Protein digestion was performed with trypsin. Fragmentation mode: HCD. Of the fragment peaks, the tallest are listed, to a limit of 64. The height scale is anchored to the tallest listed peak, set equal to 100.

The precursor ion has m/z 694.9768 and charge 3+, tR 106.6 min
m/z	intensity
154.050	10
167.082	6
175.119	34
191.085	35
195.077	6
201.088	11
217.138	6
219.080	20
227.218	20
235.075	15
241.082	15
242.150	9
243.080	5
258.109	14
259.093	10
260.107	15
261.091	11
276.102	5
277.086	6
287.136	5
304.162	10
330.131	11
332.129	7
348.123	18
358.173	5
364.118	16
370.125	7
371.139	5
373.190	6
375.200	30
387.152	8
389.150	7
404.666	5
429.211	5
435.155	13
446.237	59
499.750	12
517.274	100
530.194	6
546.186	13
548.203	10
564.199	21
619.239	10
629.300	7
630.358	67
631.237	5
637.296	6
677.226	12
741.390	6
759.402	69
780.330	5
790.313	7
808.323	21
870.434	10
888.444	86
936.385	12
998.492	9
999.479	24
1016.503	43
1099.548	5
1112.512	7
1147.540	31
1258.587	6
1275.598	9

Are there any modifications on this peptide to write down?
Yes, it carries oxidation on M2.

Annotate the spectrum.
175.12 y1, 304.16 y2, 375.20 y3, 446.24 y4, 517.27 y5, 630.36 y6, 759.40 y7, 888.44 y8, 1016.50 y9, 1147.54 y10, 1275.60 y11, 235.08 b2, 364.12 b3, 435.16 b4, 564.20 b5, 808.32 b7, 936.39 b8, 287.14 y2-NH3, 358.17 y3-NH3, 429.21 y4-NH3, 741.39 y7-H2O, 870.43 y8-H2O, 998.49 y9-H2O, 999.48 y9-NH3, 499.75 y9-H2O++, 1258.59 y11-NH3, 629.30 y11-H2O++, 546.19 b5-H2O, 631.24 b6-CH4SO, 677.23 b6-H2O, 790.31 b7-H2O, 780.33 a7, 201.09 EA internal, 241.08 EE-H2O internal, 242.15 IQ internal, 243.08 EM-H2O internal, 258.11 QE internal, 259.09 EE internal, 260.11 QM internal, 261.09 EM internal, 277.09 M(ox)E internal, 330.13 EAE internal, 332.13 AEM internal, 348.12 M(ox)EA internal, 371.14 MQE-H2O internal, 373.19 MIQ internal, 387.15 QEE internal, 389.15 MQE internal

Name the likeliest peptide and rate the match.
SM(ox)EAEMIQMQEELAAAER
Posterior probability: 0.98

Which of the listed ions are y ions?
y1, y2, y3, y4, y5, y6, y7, y8, y9, y10 and y11.

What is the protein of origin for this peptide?
Myosin-9 isoform X1 (myh9b, A0AC58J082), residues 1680 to 1697.